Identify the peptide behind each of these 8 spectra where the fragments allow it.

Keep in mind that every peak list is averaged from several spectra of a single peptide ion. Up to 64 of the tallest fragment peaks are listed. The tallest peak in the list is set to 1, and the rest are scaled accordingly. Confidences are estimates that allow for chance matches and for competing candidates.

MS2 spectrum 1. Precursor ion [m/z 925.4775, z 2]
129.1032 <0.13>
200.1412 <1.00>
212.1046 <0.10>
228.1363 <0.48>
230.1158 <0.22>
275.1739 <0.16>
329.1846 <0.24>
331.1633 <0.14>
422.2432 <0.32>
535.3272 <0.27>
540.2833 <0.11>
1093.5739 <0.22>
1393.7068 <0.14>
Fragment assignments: y3+ +GAK at 275.17 | y4+ +F at 422.24 | y5+ +I at 535.33 | y10+ at 1093.57 | b2+ +(cam)-AV at 228.14 | b3+ +T at 329.18 | y1-H2O+ at 129.10 | b5-H2O+ at 540.28 | a2+ at 200.14 | int TQ-H2O at 212.10 | int TQ at 230.12 | int TQT at 331.16
Possible sequences:
#1 (cam)-AVTQTAQAC(cam)DLVIFGAK (90%)
Protein: Glucose-6-phosphate 1-dehydrogenase (zwf, P0AC53) | Order taken from the database: A1-V2, Q4-Q7, A8-V12, G15-K17

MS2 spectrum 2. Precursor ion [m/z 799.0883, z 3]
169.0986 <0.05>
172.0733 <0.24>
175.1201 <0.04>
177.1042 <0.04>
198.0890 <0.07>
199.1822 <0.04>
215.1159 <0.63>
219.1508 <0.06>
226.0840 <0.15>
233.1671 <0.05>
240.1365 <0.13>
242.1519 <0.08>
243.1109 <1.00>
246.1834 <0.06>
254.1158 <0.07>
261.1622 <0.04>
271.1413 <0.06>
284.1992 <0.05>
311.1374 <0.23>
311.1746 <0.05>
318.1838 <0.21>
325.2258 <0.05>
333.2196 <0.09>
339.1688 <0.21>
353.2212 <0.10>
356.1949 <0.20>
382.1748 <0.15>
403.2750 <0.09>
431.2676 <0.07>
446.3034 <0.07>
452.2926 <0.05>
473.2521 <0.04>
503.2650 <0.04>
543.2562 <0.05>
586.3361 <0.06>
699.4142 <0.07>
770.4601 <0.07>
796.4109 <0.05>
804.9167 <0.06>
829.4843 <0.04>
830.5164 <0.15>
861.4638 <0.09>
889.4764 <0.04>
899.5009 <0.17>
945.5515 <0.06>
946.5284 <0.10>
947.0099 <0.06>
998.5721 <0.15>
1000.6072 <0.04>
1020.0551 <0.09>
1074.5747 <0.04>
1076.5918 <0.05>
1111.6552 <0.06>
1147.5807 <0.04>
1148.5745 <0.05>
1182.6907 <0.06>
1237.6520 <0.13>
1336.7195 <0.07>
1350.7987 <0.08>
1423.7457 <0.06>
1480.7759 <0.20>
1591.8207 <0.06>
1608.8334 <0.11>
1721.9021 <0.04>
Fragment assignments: y2+ +VK at 246.18 | y3+ +S at 333.22 | y4+ +I at 446.30 | y7+ +LRD at 830.52 | y8+ +D at 945.55 | y9+ +E at 1074.57 | y10+ +Y at 1237.65 | y11+ +V at 1336.72 | y12+ +S at 1423.75 | y13+ +G at 1480.78 | y14+ +Q at 1608.83 | y14++ at 804.92 | y15+ +I at 1721.90 | y15++ at 861.46 | y17++ +GI at 946.53 | y18++ +F at 1020.06 | y19++ +L at 1076.59 | y6-H2O+ at 699.41 | y14-NH3+ at 1591.82 | y14-NH3++ at 796.41 | b2-H2O+ at 226.08 | b3-H2O+ at 339.17 | b5-H2O+ at 543.26 | int GII at 284.20 | int LFG at 318.18 | int LFGI at 431.27
Possible sequences:
#1 (cm)-NALFGIIQGSVYEDLRDISVK (99%)
Protein: Queuine tRNA-ribosyltransferase (tgt, P0A847) | Order taken from the database: N1-A2, G5-I6, L15-D17, V20-K21

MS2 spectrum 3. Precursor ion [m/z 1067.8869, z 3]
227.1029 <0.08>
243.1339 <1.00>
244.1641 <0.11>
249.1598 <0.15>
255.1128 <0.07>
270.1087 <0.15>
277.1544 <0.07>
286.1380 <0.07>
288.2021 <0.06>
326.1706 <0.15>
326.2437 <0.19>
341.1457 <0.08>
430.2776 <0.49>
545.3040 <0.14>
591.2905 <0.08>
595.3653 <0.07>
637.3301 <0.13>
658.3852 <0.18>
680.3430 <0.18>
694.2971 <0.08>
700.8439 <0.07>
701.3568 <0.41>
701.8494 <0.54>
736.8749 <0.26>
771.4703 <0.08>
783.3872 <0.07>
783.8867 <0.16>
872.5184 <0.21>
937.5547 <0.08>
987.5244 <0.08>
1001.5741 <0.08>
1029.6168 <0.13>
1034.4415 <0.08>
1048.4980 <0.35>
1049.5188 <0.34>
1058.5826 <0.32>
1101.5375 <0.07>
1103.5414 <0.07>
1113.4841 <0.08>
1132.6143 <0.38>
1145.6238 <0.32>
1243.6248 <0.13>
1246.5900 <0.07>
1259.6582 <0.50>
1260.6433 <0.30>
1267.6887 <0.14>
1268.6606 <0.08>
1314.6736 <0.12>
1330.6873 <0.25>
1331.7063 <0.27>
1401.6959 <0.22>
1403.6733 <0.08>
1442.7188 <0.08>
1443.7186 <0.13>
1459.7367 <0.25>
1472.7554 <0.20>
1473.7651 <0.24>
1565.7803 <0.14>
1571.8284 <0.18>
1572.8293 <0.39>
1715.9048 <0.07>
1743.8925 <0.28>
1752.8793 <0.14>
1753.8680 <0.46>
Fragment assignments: y2+ +LR at 288.20 | y4+ +AA at 430.28 | y5+ +D at 545.30 | y6+ +L at 658.39 | y7+ +I at 771.47 | y8+ +T at 872.52 | y9+ +E at 1001.57 | y10+ +G at 1058.58 | y11+ +S at 1145.62 | y12+ +N at 1259.66 | y13+ +A at 1330.69 | y15+ +LE at 1572.83 | b3+ +IVI at 326.24 | b12++ at 701.85 | b13+ +G at 1459.74 | b13-NH3+ at 1442.72 | int PDG at 270.11 | int PDGA at 341.15 | y12+ isotope at 1260.64 | y13+ isotope at 1331.71 | b13-NH3+ isotope at 1443.72
Possible sequences:
#1 IVILPHQ(deam)DLC(cam)PDGAVLEANSGETILDAALR (85%)
#2 IVILPHQDLC(cam)PDGAVLEAN(deam)SGETILDAALR (10%)
Protein: 2Fe-2S ferredoxin (fdx, P0A9R4) | Order taken from the database: I1-I3, L4-D12, A14-V15, L16-E17, L29-R30

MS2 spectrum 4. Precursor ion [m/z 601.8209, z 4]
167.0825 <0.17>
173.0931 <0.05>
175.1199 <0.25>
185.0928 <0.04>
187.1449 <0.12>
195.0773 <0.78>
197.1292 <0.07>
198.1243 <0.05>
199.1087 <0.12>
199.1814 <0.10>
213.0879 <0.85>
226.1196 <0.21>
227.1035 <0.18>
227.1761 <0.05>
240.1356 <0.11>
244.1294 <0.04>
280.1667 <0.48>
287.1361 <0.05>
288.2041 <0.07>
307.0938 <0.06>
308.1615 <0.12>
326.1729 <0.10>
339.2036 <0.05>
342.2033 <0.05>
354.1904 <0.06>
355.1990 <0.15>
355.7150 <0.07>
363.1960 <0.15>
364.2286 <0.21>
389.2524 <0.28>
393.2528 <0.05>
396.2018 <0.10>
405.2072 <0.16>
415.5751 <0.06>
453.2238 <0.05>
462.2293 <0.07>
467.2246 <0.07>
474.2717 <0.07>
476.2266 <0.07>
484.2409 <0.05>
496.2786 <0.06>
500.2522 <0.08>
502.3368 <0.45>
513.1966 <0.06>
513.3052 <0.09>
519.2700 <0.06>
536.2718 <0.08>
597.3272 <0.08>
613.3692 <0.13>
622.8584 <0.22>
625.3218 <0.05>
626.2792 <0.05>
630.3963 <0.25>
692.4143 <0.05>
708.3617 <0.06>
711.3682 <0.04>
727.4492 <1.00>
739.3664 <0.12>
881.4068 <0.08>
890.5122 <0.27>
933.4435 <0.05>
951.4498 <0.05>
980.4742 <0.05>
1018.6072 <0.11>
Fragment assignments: y1+ +R at 175.12 | y2+ +I at 288.20 | y3+ +T at 389.25 | y4+ +L at 502.34 | y5+ +Q at 630.40 | y6+ +P at 727.45 | y6++ at 364.23 | y7+ +Y at 890.51 | y8+ +K at 1018.61 | y10++ +PE at 622.86 | y10+++ at 415.58 | y5-NH3+ at 613.37 | y6-NH3++ at 355.72 | parent-H2O++++ at 597.33 | int PQL at 339.20 | int PEK at 355.20
Possible sequences:
#1 HETLEDAVKHPEKYPQLTIR (90%)
Order taken from the database: H1-H10, P11-E12

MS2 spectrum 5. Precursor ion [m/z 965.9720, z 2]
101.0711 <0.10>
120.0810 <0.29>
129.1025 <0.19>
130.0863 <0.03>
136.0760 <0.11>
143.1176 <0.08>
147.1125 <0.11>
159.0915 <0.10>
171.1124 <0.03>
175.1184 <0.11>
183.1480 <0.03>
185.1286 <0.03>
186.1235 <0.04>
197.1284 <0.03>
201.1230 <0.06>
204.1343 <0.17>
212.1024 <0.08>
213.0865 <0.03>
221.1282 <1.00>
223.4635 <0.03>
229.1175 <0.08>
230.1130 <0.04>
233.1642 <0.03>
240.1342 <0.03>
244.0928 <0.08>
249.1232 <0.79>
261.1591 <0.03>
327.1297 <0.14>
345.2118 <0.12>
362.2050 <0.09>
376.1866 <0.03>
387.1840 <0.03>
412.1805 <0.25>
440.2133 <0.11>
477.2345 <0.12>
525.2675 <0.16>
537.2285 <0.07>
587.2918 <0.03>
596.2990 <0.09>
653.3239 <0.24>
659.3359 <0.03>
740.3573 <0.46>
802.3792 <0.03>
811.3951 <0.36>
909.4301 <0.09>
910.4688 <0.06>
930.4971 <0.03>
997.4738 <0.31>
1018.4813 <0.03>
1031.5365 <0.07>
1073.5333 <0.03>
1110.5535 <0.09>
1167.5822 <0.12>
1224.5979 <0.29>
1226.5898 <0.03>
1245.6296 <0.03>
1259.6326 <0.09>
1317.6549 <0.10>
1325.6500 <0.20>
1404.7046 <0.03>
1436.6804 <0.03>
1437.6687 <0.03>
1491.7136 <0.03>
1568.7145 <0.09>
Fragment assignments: b2+ +TF at 249.12 | b3+ +L at 362.21 | b4+ +D at 477.23 | y14-H2O+ at 1436.68 | y14-NH3+ at 1437.67 | b5-H2O+ at 587.29 | b8-H2O+ at 802.38 | b12-H2O+ at 1259.63 | b13-NH3+ at 1317.65 | a2+ at 221.13 | int FLD at 376.19 | immonium Q at 101.07 | immonium F at 120.08 | immonium Y at 136.08 | immonium W at 159.09
Possible sequences:
#1 TFLDQTGGLWASGALYGK(mmts) (60%)

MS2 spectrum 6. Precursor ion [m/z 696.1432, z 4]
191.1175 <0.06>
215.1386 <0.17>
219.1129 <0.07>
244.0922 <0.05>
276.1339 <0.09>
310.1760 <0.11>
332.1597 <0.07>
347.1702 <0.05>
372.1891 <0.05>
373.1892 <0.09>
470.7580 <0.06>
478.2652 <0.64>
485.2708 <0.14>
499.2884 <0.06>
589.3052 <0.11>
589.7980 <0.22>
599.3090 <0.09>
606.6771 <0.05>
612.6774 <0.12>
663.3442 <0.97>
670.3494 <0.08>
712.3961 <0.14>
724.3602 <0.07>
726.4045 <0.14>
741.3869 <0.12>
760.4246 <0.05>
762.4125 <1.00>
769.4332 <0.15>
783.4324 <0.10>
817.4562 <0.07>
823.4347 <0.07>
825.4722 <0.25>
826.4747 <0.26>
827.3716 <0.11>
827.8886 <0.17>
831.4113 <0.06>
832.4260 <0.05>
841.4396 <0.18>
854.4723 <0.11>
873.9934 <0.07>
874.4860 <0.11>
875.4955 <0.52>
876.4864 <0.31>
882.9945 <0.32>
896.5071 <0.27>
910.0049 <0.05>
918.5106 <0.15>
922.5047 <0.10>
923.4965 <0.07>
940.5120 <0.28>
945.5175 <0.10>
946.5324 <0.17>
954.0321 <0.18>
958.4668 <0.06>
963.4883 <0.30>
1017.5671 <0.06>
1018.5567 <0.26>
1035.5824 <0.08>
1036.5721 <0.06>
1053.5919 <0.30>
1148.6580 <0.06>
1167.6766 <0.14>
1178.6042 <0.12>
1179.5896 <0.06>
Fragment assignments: y2+ +YK at 310.18 | y4+ +PA at 478.27 | y6+ +GQ at 663.34 | y7+ +V at 762.41 | y8+ +I at 875.50 | y9+ +A at 946.53 | y10+ +A at 1017.57 | b14++ at 769.43 | b16++ +LN at 882.99 | b17++ +A at 918.51 | b17+++ at 612.68 | b18++ +A at 954.03 | b9-H2O+ at 1036.57 | b14-H2O++ at 760.42 | b15-NH3++ at 817.46 | b16-H2O++ at 873.99 | b16-NH3++ at 874.49 | b17-NH3++ at 910.00 | b18-NH3++ at 945.52 | a2+ at 215.14 | int QD at 244.09 | int PAY at 332.16 | int K(cm)AVQ at 485.27 | y8+ isotope at 876.49
Possible sequences:
#1 ELK(cm)AVQDVILKNGALNAAIVGQPAYK (90%)
Protein: Bifunctional aldehyde-alcohol dehydrogenase AdhE (adhE, P0A9Q7) | Order taken from the database: E1-A14, L15-N16, G21-Q22, P23-A24, Y25-K26

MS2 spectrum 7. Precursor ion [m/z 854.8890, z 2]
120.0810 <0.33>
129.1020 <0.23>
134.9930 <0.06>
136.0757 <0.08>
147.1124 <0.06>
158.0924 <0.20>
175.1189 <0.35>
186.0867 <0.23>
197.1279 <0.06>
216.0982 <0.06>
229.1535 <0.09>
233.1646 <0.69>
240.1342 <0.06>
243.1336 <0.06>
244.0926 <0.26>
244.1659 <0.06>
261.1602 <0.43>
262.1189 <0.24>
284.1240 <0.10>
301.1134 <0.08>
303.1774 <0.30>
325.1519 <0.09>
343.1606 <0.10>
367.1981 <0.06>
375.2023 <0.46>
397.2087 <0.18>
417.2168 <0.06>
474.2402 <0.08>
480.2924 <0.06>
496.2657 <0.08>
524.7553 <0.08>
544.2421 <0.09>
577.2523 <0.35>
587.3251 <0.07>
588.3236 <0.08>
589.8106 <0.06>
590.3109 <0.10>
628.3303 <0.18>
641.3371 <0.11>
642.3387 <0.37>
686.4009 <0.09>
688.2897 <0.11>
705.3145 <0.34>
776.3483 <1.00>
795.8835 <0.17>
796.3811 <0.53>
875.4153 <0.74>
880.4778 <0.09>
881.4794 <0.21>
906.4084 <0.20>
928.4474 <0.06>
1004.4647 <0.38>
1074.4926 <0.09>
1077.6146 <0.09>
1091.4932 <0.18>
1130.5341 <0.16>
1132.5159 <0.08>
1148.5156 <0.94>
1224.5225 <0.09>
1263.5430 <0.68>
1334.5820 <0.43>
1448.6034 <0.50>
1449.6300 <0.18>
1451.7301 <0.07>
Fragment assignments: y1+ +R at 175.12 | y3+ +GA at 303.18 | y4+ +N at 417.22 | y5+ +G at 474.24 | y6+ +C at 577.25 | y8+ +AQ at 776.35 | y9+ +V at 875.42 | y11+ +SE at 1091.49 | y12+ +G at 1148.52 | y13+ +D at 1263.54 | y14+ +A at 1334.58 | y15+ +N at 1448.60 | b2+ +IF at 261.16 | b3+ +N at 375.20 | b7+ at 705.31 | b10+ +EVA at 1004.46 | b11+ +Q at 1132.52 | y1-NH3+ at 158.09 | b5-NH3+ at 544.24 | b7-NH3+ at 688.29 | a2+ at 233.16 | int NA at 186.09 | int ADG at 244.09 | int FN at 262.12 | int NAD at 301.11 | immonium F at 120.08 | y15+ isotope at 1449.63
Possible sequences:
#1 IFNADGSEVAQCGNGAR (99%)
Protein: Diaminopimelate epimerase (dapF, P0A6K1) | Order taken from the database: I1-F2, G15-A16

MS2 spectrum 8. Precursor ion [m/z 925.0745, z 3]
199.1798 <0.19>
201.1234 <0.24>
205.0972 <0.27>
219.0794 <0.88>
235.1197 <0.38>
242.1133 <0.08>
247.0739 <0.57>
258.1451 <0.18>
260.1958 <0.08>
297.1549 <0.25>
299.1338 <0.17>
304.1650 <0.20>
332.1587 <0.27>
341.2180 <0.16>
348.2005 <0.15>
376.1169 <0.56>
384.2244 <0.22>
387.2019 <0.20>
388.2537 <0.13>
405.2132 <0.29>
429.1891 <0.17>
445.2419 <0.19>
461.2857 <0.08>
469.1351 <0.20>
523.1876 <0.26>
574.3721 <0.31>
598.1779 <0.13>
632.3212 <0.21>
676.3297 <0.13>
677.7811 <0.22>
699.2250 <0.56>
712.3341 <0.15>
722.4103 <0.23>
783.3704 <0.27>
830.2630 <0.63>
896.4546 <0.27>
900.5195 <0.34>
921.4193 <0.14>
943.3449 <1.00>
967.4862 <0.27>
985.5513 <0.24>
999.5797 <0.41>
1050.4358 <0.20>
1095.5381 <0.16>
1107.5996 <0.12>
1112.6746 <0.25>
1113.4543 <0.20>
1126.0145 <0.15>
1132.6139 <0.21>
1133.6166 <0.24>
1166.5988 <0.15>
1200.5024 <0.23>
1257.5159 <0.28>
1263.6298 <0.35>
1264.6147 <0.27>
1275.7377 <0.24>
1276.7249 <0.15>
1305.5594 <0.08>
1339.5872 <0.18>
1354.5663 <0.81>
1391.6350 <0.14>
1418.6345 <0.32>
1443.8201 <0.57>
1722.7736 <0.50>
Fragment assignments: y20++ at 1126.01 | b2+ +DM at 247.07 | b3+ +E at 376.12 | b4+ +F at 523.19 | b8+ at 1050.44 | b11+ +PTG at 1305.56 | b12+ +L at 1418.63 | a2+ at 219.08
Possible sequences:
#1 DMEFVQYHPTGLPGSGILM(ox)TEGC(cys)R (90%)
Protein: Fumarate reductase flavoprotein subunit (frdA, P00363) | Order taken from the database: D1-M2, V5-H8, P9-G11, P13-R24

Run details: The sample is from Escherichia coli. For these spectra the fragmentation method was HCD.